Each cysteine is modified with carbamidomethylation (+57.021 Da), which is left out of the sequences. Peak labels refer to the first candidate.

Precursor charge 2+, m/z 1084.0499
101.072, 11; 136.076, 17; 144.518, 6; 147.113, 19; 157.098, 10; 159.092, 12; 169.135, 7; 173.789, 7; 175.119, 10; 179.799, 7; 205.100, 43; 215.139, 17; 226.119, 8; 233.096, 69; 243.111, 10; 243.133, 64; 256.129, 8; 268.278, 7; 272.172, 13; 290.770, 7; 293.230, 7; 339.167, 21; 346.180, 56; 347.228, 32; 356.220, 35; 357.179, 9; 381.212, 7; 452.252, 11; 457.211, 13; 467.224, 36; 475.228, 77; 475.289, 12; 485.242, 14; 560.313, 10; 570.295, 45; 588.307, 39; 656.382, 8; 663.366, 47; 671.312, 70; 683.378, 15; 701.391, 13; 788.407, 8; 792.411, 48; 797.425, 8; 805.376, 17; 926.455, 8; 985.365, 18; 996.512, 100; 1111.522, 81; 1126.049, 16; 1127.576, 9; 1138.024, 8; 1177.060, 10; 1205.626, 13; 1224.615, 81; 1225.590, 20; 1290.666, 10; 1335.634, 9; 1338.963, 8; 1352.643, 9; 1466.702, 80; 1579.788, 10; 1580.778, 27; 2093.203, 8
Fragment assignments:
147.113  y1 +K
347.228  y3 +SI
475.289  y4 +Q
663.366  y6 +ST
792.411  y7 +E
996.512  y9 +GF
1111.522  y10 +D
1224.615  y11 +L
1466.702  y13 +NQ
1579.788  y14 +L
233.096  b2 +TM
346.180  b3 +L
475.228  b4 +E
588.307  b5 +L
701.391  b6 +L
1335.634  y12-NH3
457.211  b4-H2O
570.295  b5-H2O
683.378  b6-H2O
797.425  b7-H2O
926.455  b8-NH3
205.100  a2
560.313  a5
215.139  internal-LE-CO
243.111  internal-NQ
243.133  internal-LE
356.220  internal-LEL
357.179  internal-QLD
101.072  immonium Q
Top candidate: TMLELLNQLDGFESTQSIK (prob. 99%)
PTMs: none; Chemical formula: C94H155N23O33S; Theoretical neutral mass: 2166.0878 Da; Precursor error: -1.2 ppm; Cleavages seen: 13 of 18; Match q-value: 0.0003; Residues whose order the peaks leave open: T1-M2, N7-Q8, G11-F12, S14-T15, S17-I18

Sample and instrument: The sample was taken from Trypanosoma brucei. Experimental condition: material: cells; time: bloodstream form. The protein sample was treated with trypsin for digestion. Recorded on Q Exactive. These are deconvoluted peaks, so an ion of higher charge, the precursor included, can appear at its 1+ m/z.